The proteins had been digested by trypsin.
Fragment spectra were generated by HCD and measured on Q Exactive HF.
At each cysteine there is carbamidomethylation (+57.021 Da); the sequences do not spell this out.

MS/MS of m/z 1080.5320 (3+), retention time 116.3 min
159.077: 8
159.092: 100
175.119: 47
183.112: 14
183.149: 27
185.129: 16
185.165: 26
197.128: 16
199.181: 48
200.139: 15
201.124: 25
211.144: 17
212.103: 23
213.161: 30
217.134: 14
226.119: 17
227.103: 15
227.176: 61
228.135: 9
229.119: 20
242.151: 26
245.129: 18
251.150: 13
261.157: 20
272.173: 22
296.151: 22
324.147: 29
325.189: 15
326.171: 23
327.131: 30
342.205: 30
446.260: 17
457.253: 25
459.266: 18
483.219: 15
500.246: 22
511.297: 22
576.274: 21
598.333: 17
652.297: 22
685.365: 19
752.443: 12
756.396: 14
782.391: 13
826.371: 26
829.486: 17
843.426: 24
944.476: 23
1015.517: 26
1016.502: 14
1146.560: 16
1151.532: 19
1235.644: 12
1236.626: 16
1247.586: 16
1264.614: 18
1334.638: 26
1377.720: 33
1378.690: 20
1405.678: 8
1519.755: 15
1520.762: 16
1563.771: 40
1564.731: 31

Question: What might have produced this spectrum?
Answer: AKEGNPNDPIDLLWLGTASTMATSASSHLNK
Estimated confidence: confident
Close rivals: none close

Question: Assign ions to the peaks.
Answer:
ion	m/z
int GT	159.08
imm W	159.09
b(2)-NH3	183.11
int PI-CO	183.15
int LL-CO	199.18
b(2)	200.14
int ID-CO	201.12
int PI	211.14
int NP	212.10
int LL	227.18
int LN	228.14
int ID	229.12
int HL	251.15
y(2)	261.16
int DPI	326.17
int PND	327.13
int IDL	342.21
b(5)-NH3	483.22
b(5)	500.25
y(4)	511.30
b(11)(2+)	576.27
y(5)	598.33
int PNDPID	652.30
y(6)	685.37
y(7)	756.40
b(14)(2+)	782.39
b(8)	826.37
y(8)	843.43
y(9)	944.48
y(10)	1015.52
y(11)	1146.56
b(11)	1151.53
a(12)	1236.63
y(12)	1247.59
b(12)	1264.61
y(13)	1334.64
b(13)	1377.72
y(14)	1405.68
y(29)(2+)	1520.76
b(14)	1563.77

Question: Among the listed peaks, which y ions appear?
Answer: y2, y4, y5, y6, y7, y8, y9, y10, y11, y12, y13, y14 and y29.